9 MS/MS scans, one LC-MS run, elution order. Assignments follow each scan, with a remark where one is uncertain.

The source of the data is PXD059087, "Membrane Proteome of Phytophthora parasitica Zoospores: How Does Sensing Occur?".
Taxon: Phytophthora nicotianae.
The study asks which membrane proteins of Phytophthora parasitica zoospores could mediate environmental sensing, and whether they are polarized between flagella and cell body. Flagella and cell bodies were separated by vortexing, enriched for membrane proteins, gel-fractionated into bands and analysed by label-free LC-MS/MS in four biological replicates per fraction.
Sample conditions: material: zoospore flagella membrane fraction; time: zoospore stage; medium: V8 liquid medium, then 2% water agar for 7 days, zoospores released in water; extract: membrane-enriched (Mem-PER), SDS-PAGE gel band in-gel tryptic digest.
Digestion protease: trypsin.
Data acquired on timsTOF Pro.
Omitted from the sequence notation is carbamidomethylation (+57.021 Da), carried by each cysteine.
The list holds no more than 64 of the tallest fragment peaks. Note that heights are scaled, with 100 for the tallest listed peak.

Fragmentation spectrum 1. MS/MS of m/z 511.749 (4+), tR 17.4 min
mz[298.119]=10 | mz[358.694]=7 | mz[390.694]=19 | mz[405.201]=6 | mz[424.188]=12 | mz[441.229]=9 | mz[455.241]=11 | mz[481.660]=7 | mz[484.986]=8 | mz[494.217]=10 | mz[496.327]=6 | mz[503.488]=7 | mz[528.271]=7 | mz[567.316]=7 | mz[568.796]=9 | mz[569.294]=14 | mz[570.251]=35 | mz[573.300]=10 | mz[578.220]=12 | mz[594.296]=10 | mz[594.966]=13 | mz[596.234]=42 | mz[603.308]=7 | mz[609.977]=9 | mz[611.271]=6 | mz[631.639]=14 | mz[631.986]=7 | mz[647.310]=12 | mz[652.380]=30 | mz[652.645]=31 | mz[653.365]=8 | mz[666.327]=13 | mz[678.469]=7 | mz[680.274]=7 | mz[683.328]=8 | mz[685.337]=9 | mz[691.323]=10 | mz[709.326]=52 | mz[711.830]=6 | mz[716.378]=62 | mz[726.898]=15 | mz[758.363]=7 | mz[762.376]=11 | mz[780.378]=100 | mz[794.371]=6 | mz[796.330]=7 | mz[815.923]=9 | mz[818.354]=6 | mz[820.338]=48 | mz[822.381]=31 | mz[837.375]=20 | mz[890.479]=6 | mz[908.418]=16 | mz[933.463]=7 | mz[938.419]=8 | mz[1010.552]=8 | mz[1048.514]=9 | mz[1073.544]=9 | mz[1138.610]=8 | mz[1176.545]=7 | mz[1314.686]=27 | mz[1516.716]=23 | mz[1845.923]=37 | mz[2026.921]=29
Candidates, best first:
* AQDVDHELPMKPITM(+15.99)M(+15.99)R (90%)
Monoisotopic mass: 2042.9588 Da | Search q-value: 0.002
Fragment assignments:
ion	m/z
y6-CH4SO^2	358.694
y6^2	390.694
y9^2	568.796
y4	570.251
y5	683.328
y6-CH4SO	716.378
y6-H2O	762.376
y6	780.378
y7-H2O	890.479
b8	908.418

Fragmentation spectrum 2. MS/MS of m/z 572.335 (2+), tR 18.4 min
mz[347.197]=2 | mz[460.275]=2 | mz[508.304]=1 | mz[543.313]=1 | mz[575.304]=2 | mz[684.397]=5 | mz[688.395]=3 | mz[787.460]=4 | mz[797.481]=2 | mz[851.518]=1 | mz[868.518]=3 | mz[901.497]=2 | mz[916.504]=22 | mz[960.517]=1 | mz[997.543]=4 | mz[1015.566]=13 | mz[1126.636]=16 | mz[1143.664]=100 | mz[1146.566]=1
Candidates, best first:
* KVEVLDIAEK (99%)
Monoisotopic mass: 1142.6547 Da | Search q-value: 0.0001
Fragment assignments:
ion	m/z
y3	347.197
y4	460.275
y5	575.304
b6	684.397
y6	688.395
y7	787.460
b7	797.481
b8	868.518
y8	916.504
b9	997.543
y9	1015.566
parent	1143.664

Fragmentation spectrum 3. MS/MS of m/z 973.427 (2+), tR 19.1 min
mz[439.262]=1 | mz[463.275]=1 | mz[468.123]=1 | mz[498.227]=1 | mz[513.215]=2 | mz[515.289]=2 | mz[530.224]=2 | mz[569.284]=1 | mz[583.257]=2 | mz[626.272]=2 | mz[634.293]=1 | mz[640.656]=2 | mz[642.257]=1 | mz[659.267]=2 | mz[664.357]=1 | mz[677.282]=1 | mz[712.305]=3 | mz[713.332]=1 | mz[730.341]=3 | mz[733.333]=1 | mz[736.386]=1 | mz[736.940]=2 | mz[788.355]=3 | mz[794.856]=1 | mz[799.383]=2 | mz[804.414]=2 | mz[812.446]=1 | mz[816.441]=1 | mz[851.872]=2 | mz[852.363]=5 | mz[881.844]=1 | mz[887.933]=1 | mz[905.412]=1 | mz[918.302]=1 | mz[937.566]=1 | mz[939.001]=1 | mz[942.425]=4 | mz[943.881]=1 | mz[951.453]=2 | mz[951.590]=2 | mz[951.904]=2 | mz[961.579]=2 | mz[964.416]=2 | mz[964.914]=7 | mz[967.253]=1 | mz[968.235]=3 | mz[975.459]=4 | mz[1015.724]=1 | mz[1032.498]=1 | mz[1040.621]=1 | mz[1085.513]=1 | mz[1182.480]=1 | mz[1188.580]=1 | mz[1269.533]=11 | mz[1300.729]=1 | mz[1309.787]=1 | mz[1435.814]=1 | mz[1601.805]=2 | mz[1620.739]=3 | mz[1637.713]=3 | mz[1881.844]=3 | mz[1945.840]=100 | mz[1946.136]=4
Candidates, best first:
* NENATFSNQEVEM(+15.99)AMSK (45%)
* NENATFSNQEVEMAM(+15.99)SK (45%)
Fragment assignments, taking the likeliest candidate:
ion	m/z
b5	530.224
y5	583.257
y11-H2O^2	626.272
b6-H2O	659.267
b6	677.282
y6	712.305
y14^2	794.856
y15^2	851.872
parent-H2O^2	964.416
parent-NH3^2	964.914
y11	1269.533

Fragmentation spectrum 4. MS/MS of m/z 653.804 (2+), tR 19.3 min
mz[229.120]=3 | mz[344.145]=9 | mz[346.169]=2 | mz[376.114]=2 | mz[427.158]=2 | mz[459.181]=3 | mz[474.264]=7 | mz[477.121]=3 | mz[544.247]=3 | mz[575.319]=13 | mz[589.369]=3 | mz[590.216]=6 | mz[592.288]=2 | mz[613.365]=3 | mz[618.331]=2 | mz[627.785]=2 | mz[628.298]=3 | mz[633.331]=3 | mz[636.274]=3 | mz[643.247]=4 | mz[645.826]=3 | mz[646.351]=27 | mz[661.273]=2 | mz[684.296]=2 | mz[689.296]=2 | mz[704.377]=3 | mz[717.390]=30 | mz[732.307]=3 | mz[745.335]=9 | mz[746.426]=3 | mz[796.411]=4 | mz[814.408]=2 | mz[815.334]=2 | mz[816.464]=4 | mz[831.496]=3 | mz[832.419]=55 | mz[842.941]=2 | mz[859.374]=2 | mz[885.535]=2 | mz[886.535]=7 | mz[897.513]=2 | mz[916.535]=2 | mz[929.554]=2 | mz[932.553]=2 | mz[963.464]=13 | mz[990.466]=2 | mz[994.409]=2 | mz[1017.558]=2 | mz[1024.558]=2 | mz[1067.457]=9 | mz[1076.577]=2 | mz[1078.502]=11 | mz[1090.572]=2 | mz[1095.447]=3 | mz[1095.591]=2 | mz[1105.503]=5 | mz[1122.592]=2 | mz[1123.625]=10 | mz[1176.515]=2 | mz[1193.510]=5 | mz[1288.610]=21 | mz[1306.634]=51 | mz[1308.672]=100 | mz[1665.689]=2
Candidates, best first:
* LDDMDAATAEVR (99%)
Monoisotopic mass: 1305.5871 Da | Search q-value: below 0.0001
Fragment assignments:
ion	m/z
b2	229.120
b3	344.145
y4	474.264
y5	575.319
b5	590.216
b6-H2O	643.247
y6	646.351
y7	717.390
y8-H2O	814.408
b8-H2O	815.334
y8	832.419
y9	963.464
y10	1078.502
y11	1193.510

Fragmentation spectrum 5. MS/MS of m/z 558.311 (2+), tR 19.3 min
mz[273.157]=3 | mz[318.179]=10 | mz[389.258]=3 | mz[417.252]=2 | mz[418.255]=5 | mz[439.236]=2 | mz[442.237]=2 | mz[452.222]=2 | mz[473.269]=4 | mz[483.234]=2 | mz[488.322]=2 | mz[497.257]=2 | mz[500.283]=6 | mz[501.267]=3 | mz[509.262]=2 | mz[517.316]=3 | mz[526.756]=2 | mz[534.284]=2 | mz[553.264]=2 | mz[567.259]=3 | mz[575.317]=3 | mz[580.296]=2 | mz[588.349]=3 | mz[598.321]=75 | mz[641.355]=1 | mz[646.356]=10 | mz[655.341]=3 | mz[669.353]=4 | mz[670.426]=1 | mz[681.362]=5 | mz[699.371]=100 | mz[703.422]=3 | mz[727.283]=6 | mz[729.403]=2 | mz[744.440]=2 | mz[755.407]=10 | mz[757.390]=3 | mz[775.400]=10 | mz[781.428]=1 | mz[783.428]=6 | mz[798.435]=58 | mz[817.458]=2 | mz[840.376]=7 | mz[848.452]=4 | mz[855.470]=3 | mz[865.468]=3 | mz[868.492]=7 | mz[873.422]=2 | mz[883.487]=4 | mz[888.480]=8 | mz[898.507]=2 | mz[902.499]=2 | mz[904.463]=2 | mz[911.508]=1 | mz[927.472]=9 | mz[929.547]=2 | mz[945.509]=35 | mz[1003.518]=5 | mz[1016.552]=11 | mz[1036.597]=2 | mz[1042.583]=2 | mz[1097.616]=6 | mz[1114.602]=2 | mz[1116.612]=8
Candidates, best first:
* VAFVTPPEGAK (99%)
Monoisotopic mass: 1114.6023 Da | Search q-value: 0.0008 | Taxon: Phytophthora nicotianae
Fragment assignments:
ion	m/z
b3	318.179
a4	389.258
b4	417.252
b5-H2O	500.283
y5	501.267
y6	598.321
y7-H2O	681.362
y7	699.371
y8	798.435
y9	945.509
y10	1016.552

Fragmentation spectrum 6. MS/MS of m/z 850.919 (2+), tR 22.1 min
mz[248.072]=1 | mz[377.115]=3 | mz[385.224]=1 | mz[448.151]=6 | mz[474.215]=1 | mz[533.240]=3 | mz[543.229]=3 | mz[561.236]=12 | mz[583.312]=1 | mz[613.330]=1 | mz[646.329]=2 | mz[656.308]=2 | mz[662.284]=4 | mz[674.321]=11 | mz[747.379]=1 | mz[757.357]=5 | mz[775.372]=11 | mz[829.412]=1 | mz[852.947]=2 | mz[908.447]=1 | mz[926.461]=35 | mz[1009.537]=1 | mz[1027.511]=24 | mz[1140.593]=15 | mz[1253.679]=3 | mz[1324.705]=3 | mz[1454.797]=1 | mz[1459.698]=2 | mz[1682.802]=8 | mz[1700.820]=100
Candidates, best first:
* SCEALLTPSELDHTK (99%)
Monoisotopic mass: 1699.8087 Da | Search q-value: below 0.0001
Fragment assignments:
ion	m/z
b2	248.072
b3	377.115
y3	385.224
b4	448.151
a5	533.240
b5-H2O	543.229
b5	561.236
y5	613.330
a6	646.329
b6-H2O	656.308
b6	674.321
a7	747.379
b7-H2O	757.357
b7	775.372
y7	829.412
y8-H2O	908.447
y8	926.461
y9	1027.511
y10	1140.593
y11	1253.679
y12	1324.705
parent	1700.820

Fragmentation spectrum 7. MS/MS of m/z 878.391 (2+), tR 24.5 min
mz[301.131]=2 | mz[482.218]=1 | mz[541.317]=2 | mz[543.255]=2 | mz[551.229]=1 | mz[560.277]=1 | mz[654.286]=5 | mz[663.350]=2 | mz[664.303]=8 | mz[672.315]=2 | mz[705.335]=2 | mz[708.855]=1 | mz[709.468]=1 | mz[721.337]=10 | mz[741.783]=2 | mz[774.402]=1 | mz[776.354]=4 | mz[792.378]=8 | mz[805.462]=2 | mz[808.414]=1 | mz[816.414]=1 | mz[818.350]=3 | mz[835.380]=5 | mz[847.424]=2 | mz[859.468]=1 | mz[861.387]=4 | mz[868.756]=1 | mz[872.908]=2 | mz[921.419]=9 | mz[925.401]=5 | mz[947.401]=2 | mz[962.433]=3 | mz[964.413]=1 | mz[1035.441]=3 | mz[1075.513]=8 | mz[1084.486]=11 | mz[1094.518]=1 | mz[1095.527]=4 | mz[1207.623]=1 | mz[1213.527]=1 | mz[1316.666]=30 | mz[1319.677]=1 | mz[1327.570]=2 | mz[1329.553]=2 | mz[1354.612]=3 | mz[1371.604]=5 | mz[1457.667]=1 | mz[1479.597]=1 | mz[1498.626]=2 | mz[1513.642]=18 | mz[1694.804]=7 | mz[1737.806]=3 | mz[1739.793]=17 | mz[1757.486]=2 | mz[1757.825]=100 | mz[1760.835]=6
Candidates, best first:
* ELWNEYEAGSTEEAK (99%)
Monoisotopic mass: 1754.7635 Da | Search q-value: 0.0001
Fragment assignments:
ion	m/z
b4	543.255
b5-H2O	654.286
y7	721.337
y8	792.378
b6-NH3	818.350
y9	921.419
b7	964.413
b8	1035.441
y10	1084.486
y11	1213.527
y12	1327.570
y13	1513.642

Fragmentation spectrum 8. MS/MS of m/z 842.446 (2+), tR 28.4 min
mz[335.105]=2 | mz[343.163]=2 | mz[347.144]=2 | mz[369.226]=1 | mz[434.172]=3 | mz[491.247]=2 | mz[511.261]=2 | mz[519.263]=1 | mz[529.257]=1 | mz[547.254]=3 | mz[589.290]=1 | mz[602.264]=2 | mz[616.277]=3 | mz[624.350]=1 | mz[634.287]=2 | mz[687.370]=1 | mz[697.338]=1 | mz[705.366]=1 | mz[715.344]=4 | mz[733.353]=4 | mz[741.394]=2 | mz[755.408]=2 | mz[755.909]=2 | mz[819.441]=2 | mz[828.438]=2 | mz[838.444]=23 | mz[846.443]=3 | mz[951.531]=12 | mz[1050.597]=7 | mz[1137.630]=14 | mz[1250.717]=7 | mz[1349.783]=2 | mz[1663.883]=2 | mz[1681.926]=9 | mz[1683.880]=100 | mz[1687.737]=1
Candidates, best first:
* SSCVISVLPHITEGGK (99%)
Monoisotopic mass: 1682.8662 Da | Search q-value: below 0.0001
Fragment assignments:
ion	m/z
b3	335.105
b4	434.172
y5	491.247
a5	519.263
b5	547.254
b6-H2O	616.277
b6	634.287
a7	705.366
b7-H2O	715.344
b7	733.353
y7	741.394
y14^2	755.408
y14^2 isotope	755.909
b8-H2O	828.438
y8	838.444
b8	846.443
y9	951.531
y10	1050.597
y11	1137.630
y12	1250.717
y13	1349.783
parent	1683.880

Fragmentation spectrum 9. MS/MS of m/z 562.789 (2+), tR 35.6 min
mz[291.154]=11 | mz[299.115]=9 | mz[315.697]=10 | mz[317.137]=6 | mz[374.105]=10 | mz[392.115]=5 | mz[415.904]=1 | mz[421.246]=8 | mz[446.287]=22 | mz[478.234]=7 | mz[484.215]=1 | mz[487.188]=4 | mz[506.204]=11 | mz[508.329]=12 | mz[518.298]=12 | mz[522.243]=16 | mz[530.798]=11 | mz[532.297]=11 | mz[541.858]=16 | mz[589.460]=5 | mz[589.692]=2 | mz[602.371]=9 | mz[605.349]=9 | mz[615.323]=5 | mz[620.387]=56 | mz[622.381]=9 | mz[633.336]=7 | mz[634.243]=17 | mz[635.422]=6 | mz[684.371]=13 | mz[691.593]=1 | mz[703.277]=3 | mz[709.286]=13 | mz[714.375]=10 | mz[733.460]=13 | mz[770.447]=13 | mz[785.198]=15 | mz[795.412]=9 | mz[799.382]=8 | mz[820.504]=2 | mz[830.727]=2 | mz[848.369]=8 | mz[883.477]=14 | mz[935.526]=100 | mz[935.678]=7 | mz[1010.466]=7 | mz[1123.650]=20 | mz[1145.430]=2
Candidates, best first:
* (+42.01)-M(+15.99)DSIFGIVGK (99%)
Monoisotopic mass: 1123.5583 Da | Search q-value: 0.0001
Fragment assignments:
ion	m/z
b3-H2O	374.105
b3	392.115
b4-H2O	487.188
y6	620.387
b5-H2O	634.243
b6	709.286
y7	733.460
y8	820.504
y9	935.526